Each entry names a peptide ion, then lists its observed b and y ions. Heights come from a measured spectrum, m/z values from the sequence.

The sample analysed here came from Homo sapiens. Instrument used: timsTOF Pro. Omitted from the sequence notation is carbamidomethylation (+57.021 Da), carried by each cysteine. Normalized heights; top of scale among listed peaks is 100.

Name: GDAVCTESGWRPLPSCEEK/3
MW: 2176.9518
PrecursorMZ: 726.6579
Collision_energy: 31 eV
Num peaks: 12
343.161 72 b4
558.279 64 y9^2
610.262 37 b11^2
651.319 77 y10^2
723.346 47 y12^2
733.282 50 b7
749.313 31 y6
787.867 70 y13^2
838.391 100 y14^2
918.406 69 y15^2
967.940 80 y16^2
1003.459 53 y17^2

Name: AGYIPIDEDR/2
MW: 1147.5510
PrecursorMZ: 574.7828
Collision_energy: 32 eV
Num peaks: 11
290.146 20 y2
292.129 26 b3
419.188 21 y3
502.266 16 b5
534.215 15 y4
647.299 18 y5
730.377 22 b7
744.352 100 y6
857.436 18 y7
859.420 6 b8
1020.500 20 y8

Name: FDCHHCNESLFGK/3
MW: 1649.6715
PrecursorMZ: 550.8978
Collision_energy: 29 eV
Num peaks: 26
204.134 47 y2
349.129 60 b5^2
351.203 34 y3
423.133 53 b3
429.145 15 b6^2
464.287 29 y4
477.721 69 y8^2
486.166 50 b7^2
546.251 59 y9^2
550.687 27 b8^2
551.319 76 y5
560.192 37 b4
594.203 31 b9^2
614.780 100 y10^2
680.361 32 y6
694.795 52 y11^2
697.251 24 b5
724.280 46 b11^2
752.309 46 y12^2
752.790 41 b12^2
794.404 33 y7
857.282 34 b6
954.435 27 y8
1091.494 58 y9
1100.367 16 b8
1187.399 62 b9

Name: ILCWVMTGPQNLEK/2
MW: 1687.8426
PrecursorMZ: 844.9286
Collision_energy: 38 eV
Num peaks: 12
387.206 69 b3
389.239 52 y3
503.282 56 y4
573.285 52 b4
728.394 53 y6
785.415 60 y7
803.394 64 b6
886.463 100 y8
1017.503 19 y9
1058.516 26 b9
1116.572 38 y10
1413.702 7 b12

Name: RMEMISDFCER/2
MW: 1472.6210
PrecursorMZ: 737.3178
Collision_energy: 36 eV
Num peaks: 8
417.191 77 b3
548.232 66 b4
611.261 100 y4
748.348 54 b6
813.320 51 y6
863.375 73 b7
1057.444 9 y8
1317.527 98 y10

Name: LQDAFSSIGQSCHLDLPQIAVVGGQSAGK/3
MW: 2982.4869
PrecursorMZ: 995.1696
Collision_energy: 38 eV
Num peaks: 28
357.177 51 b3
428.214 35 b4
547.283 47 y6
575.282 36 b5
604.305 54 y7
606.341 42 y13^2
662.314 44 b6
703.373 60 y8
749.346 39 b7
802.442 100 y9
830.375 92 b15^2
862.430 47 b8
873.479 68 y10
886.917 83 b16^2
919.452 54 b9
986.563 36 y11
999.473 60 b18^2
1033.028 64 y20^2
1047.510 47 b10
1061.539 85 y21^2
1091.533 79 b20^2
1114.621 76 y12
1118.081 44 y22^2
1141.068 47 b21^2
1161.597 51 y23^2
1190.602 18 b22^2
1219.113 72 b23^2
1278.647 56 y25^2

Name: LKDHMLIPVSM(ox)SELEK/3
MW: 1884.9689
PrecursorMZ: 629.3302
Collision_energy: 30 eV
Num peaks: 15
369.702 100 b6^2
389.239 90 y3
426.244 82 b7^2
518.255 60 y9^2
518.282 29 y4
524.305 93 b9^2
605.314 62 y5
625.313 23 b5
738.397 77 b6
752.349 64 y6
839.382 75 y7
851.481 84 b7
886.950 47 y15^2
938.450 45 y8
1035.503 67 y9

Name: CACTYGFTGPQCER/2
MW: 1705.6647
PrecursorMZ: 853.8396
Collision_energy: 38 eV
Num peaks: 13
392.106 100 b3
464.192 82 y3
493.153 64 b4
656.217 45 b5
689.304 75 y5
713.238 79 b6
746.325 55 y6
847.373 17 y7
860.307 89 b7
994.441 43 y8
1051.463 37 y9
1214.526 30 y10
1403.518 35 b12

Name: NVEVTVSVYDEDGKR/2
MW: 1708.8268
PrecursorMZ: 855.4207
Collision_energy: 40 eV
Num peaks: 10
214.119 56 b2
343.161 100 b3
442.230 41 b4
543.277 40 b5
719.332 12 y6
882.395 19 y7
981.464 24 y8
1068.496 34 y9
1167.564 35 y10
1268.612 23 y11

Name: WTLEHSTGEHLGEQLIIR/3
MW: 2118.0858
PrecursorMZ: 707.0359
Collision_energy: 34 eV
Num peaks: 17
401.287 94 y3
471.293 70 y8^2
589.765 56 b10^2
642.430 59 y5
667.320 82 b5
726.894 96 y13^2
771.472 21 y6
795.423 87 y14^2
803.368 99 b14^2
828.494 100 y7
916.452 64 b16^2
916.487 51 y16^2
941.578 37 y8
967.010 40 y17^2
1041.464 47 b9
1078.637 7 y9
1365.749 48 y12

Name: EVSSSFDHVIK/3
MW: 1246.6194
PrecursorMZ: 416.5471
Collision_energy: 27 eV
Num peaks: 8
260.197 30 y2
379.713 56 y6^2
423.229 51 y7^2
496.324 58 y4
611.351 42 y5
758.420 100 y6
845.452 52 y7
932.484 32 y8

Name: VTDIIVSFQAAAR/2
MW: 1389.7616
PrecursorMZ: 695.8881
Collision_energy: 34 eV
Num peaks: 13
316.150 61 b3
317.193 74 y3
429.234 85 b4
516.289 96 y5
542.318 52 b5
641.387 31 b6
663.357 58 y6
728.419 47 b7
750.389 74 y7
849.458 85 y8
962.542 78 y9
1075.626 100 y10
1190.653 41 y11